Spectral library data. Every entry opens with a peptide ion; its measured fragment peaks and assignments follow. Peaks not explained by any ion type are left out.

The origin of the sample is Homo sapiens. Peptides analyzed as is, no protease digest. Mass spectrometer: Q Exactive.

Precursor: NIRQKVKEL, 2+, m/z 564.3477
200.139 | 8 (a2)
243.134 | 19 (y2-H2O)
389.239 | 20 (y3)
512.297 | 6 (b4)
555.345 | 15 (precursor-H2O^2+)
555.836 | 25 (precursor-NH3^2+)
640.387 | 25 (b5)
711.462 | 20 (a6)
721.447 | 19 (b6-H2O)
739.457 | 68 (b6)
850.527 | 7 (b7-NH3)
867.550 | 100 (b7)
900.558 | 9 (y7)
968.599 | 10 (a8)
978.583 | 79 (b8-H2O)
996.593 | 80 (b8)
P(correct): 99%

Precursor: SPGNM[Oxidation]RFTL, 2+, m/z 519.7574
132.102 | 13 (y1)
157.097 | 44 (a2)
185.092 | 24 (b2)
224.103 | 8 (b3-H2O)
233.149 | 10 (y2)
242.113 | 6 (b3)
467.234 | 9 (y8-H2O^2+)
467.727 | 8 (y8-NH3^2+)
536.319 | 9 (y4)
619.355 | 10 (y5-CH4SO)
683.355 | 13 (y5)
719.324 | 5 (internal-PGNM[Oxidation]RF)
733.399 | 19 (y6-CH4SO)
790.420 | 81 (y7-CH4SO)
797.400 | 21 (y6)
806.357 | 11 (b7)
836.408 | 4 (y7-H2O)
854.414 | 100 (y7)
887.469 | 60 (y8-CH4SO)
907.412 | 19 (b8)
P(correct): 99%

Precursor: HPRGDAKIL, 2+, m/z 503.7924
200.139 | 1 (internal-AK)
235.118 | 1 (b2)
245.186 | 7 (y2)
435.261 | 1 (y8^2+)
444.318 | 1 (y4)
563.267 | 12 (b5)
625.341 | 11 (internal-PRGDAK)
634.305 | 5 (b6)
762.399 | 100 (b7)
772.469 | 1 (y7)
847.487 | 18 (a8)
857.471 | 34 (b8-H2O)
869.518 | 11 (y8)
875.484 | 64 (b8)
1006.578 | 48 (precursor)
P(correct): 99%